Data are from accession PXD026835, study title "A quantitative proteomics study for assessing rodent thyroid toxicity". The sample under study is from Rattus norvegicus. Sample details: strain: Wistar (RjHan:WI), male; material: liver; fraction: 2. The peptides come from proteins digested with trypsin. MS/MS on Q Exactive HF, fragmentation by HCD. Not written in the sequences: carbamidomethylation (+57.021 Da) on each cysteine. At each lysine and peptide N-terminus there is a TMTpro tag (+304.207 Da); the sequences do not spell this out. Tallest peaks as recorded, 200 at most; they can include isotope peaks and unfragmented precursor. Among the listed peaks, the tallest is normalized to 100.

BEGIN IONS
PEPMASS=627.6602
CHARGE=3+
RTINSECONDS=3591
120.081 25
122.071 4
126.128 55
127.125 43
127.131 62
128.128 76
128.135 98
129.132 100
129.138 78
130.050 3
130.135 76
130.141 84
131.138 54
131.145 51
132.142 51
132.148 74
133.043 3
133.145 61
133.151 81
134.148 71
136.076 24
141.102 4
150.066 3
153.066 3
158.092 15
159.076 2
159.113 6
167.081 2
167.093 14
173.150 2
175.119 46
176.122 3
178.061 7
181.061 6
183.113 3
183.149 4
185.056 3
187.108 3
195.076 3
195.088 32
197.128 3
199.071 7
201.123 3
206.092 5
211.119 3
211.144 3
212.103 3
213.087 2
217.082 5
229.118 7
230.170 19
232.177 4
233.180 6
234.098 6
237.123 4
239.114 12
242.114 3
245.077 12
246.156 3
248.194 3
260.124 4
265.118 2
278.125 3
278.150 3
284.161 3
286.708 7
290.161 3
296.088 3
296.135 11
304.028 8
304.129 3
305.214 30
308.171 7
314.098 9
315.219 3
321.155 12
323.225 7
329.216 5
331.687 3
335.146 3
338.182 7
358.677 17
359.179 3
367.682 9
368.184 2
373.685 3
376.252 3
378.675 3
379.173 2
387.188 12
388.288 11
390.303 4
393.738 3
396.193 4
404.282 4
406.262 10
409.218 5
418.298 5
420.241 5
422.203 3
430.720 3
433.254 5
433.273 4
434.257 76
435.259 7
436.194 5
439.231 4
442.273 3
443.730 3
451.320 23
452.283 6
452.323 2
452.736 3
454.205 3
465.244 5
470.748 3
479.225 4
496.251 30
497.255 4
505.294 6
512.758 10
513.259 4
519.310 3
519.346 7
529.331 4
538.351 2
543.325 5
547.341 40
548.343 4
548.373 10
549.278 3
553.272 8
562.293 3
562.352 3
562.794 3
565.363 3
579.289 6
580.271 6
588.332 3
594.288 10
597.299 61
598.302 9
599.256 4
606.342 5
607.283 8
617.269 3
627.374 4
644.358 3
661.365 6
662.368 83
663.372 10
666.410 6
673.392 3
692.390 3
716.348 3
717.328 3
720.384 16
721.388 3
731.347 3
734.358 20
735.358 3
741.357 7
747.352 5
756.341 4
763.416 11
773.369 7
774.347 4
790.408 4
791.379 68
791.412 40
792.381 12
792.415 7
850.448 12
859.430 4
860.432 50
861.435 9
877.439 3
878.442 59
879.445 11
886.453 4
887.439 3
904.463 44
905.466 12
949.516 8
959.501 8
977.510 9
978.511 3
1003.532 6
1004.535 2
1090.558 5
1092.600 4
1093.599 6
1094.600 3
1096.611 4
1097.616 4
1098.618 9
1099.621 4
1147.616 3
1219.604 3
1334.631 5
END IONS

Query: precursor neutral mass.
1879.959 Da, i.e. (m/z − 1.00728) × 3.

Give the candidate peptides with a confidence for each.
EIDESVLGHTGTYR (confidence 99%)

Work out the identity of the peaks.
126.128 -> reporter ion; 127.125 -> reporter ion; 127.131 -> reporter ion; 128.128 -> reporter ion; 128.135 -> reporter ion; 129.132 -> reporter ion; 129.138 -> reporter ion; 130.135 -> reporter ion; 130.141 -> reporter ion; 131.138 -> reporter ion; 131.145 -> reporter ion; 132.142 -> reporter ion; 132.148 -> reporter ion; 133.145 -> reporter ion; 133.151 -> reporter ion; 134.148 -> reporter ion; 136.076 -> immonium Y; 158.092 -> y1-NH3; 159.076 -> int. TG; 159.113 -> int. SV-CO; 167.093 -> int. GH-CO; 175.119 -> y1; 176.122 -> y1 isotope; 187.108 -> int. SV; 195.088 -> int. GH; 199.071 -> int. ES-H2O; 201.123 -> int. ID-CO; 211.119 -> int. HT-CO; 217.082 -> int. ES; 229.118 -> int. ID; 237.123 -> int. TY-CO; 239.114 -> int. HT; 242.114 -> int. TGT-H2O; 245.077 -> int. DE; 260.124 -> int. TGT; 265.118 -> int. TY; 278.125 -> int. GHT-H2O; 296.135 -> int. GHT; 305.214 -> tag ion; 308.171 -> int. LGH; 321.155 -> y2-NH3; 338.182 -> y2; 358.677 -> y6-H2O^2+; 359.179 -> y6-H2O^2+ isotope; 367.682 -> y6^2+; 368.184 -> y6^2+ isotope; 387.188 -> y7-H2O^2+; 396.193 -> y7^2+; 406.262 -> a1; 409.218 -> int. LGHT; 422.203 -> y3-NH3; 434.257 -> b1; 435.259 -> b1 isotope; 439.231 -> y3; 443.730 -> y8-H2O^2+; 452.736 -> y8^2+; 479.225 -> y4-NH3; 496.251 -> y4; 497.255 -> y4 isotope; 519.346 -> a2; 529.331 -> b2-H2O; 547.341 -> b2; 548.343 -> b2 isotope; 579.289 -> y5-H2O; 580.271 -> y5-NH3; 597.299 -> y5; 598.302 -> y5 isotope; 644.358 -> b3-H2O; 662.368 -> b3; 663.372 -> b3 isotope; 716.348 -> y6-H2O; 717.328 -> y6-NH3; 734.358 -> y6; 735.358 -> y6 isotope; 763.416 -> a4; 773.369 -> y7-H2O; 774.347 -> y7-NH3; 791.379 -> y7; 791.412 -> b4; 792.381 -> y7 isotope; 792.415 -> b4 isotope; 850.448 -> a5; 860.432 -> b5-H2O; 861.435 -> b5-H2O isotope; 878.442 -> b5; 879.445 -> b5 isotope; 886.453 -> y8-H2O; 887.439 -> y8-NH3; 904.463 -> y8; 905.466 -> y8 isotope; 949.516 -> a6; 959.501 -> b6-H2O; 977.510 -> b6; 978.511 -> b6 isotope; 1003.532 -> y9; 1004.535 -> y9 isotope; 1090.558 -> y10; 1147.616 -> b8; 1219.604 -> y11; 1334.631 -> y12

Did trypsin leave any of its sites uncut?
Zero.

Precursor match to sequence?
The calculated m/z comes out at 627.6606, for an error of -0.7 ppm.

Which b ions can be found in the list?
b1, b2, b3, b4, b5, b6 and b8.